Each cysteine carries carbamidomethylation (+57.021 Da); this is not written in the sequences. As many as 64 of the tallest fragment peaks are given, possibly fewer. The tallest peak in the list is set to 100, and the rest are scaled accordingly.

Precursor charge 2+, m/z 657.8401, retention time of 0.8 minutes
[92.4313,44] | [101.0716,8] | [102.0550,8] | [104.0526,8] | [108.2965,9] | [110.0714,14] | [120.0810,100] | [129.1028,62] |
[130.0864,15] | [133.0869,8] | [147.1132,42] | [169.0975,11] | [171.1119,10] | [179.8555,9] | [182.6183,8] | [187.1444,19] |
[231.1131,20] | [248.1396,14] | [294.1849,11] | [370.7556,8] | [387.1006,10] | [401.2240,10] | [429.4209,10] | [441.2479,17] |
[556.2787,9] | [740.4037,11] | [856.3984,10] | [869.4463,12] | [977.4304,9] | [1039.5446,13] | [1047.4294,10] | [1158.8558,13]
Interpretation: QFGLEALDFFK
Estimated confidence: almost certain, 99%
Molecular formula: C64H91N13O17 | Theoretical neutral mass: 1313.6656 Da | Error: +0.0 ppm | Matched intensity: 59% | Backbone bonds with an ion: 7 of 10 | Taxon: Helicobacter pylori | Measured neutral mass: 1313.666 Da | Stretches of unproven order: Q1-F2, G3-L4, A6-L7
Identified fragments:
mz,ion
147.1132,y1
294.1849,y2
441.2479,y3
556.2787,y4
740.4037,y6
869.4463,y7
1039.5446,y9
129.1028,y1-H2O
130.0864,y1-NH3
101.0716,a1
248.1396,a2
171.1119,int. GL
102.0550,imm E
120.0810,imm F

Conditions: The sample: organism: Helicobacter pylori. Proteins were proteolysed with trypsin.